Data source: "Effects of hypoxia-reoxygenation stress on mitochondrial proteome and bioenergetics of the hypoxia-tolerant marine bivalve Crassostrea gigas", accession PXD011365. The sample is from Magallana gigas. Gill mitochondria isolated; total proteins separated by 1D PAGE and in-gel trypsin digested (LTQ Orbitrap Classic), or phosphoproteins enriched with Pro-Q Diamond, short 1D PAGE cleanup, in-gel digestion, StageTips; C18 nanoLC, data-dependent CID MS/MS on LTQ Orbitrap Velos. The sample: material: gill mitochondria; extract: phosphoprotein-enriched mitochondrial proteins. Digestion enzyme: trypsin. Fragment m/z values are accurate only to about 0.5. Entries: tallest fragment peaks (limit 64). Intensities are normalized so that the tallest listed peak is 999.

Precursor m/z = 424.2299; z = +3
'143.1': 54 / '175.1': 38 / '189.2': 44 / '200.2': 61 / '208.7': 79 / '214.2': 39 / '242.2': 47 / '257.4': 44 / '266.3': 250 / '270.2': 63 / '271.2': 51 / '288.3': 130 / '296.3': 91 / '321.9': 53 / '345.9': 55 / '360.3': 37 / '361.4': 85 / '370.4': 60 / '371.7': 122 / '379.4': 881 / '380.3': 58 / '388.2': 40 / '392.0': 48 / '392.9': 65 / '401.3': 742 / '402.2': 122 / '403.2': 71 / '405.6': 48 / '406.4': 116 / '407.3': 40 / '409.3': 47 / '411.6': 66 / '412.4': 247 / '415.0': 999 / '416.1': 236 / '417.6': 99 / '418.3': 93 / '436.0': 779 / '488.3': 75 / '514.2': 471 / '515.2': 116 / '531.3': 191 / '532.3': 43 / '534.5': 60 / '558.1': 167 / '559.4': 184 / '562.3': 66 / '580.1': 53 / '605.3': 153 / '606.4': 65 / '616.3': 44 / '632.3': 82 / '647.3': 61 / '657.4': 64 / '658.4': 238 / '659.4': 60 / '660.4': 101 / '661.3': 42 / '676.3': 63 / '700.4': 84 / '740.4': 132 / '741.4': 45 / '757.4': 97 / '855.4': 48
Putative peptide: REDIPEDKIR, probability 99%
Chemical formula: C53H91N17O19
Mass error: +0.1 ppm
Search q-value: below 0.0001
Precursor neutral mass: 1269.668 Da
Labelled peaks: 175.1 is y1; 288.3 is y2; 531.3 is y4; 266.3 is y4++; 660.4 is y5; 757.4 is y6; 379.4 is y6++; 436.0 is y7++; 558.1 is y9++; 401.3 is b3; 514.2 is b4; 740.4 is b6; 855.4 is b7; 270.2 is y2-H2O; 418.3 is prec-H2O+++; 402.2 is b3 iso1; 515.2 is b4 iso1; 532.3 is y4 iso1; 661.3 is y5 iso1; 741.4 is b6 iso1